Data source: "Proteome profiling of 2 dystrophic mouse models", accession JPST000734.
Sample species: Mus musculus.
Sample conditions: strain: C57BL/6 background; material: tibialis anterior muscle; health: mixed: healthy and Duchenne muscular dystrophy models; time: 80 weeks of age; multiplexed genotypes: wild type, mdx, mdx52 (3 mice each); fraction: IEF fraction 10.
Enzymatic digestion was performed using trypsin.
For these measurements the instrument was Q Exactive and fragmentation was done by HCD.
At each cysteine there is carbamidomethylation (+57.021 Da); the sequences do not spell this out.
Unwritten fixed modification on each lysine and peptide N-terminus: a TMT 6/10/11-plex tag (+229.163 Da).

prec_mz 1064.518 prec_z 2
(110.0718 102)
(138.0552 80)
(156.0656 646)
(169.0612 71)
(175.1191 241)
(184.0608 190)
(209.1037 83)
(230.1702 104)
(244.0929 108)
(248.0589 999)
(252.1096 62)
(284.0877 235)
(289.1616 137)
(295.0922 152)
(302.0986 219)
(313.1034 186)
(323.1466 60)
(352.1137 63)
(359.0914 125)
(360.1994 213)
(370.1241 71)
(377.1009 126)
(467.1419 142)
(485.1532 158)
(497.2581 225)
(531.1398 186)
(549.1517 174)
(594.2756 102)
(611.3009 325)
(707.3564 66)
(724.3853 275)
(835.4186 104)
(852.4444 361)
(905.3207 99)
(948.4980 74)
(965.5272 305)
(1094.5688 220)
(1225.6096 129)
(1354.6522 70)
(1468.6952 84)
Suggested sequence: EGDLNEM[Oxidation]EIQLNHANR (very strong, 99%)
Elemental formula: C84[13C]4H143N26[15N]O32S; Theoretical neutral mass: 2127.0218 Da; Matched intensity: 40%; Bonds covered: 9 of 15; Observed mass: 2127.021 Da; Specificity: one end was not made by the enzyme; Residues whose order the peaks leave open: E1-M7
Ions assigned:
175.1191 y1
289.1616 y2
360.1994 y3
497.2581 y4
611.3009 y5
724.3853 y6
852.4444 y7
965.5272 y8
1094.5688 y9
594.2756 y5-NH3
707.3564 y6-NH3
835.4186 y7-NH3
948.4980 y8-NH3
323.1466 int(NHA)
110.0718 immonium H
230.1702 tag ion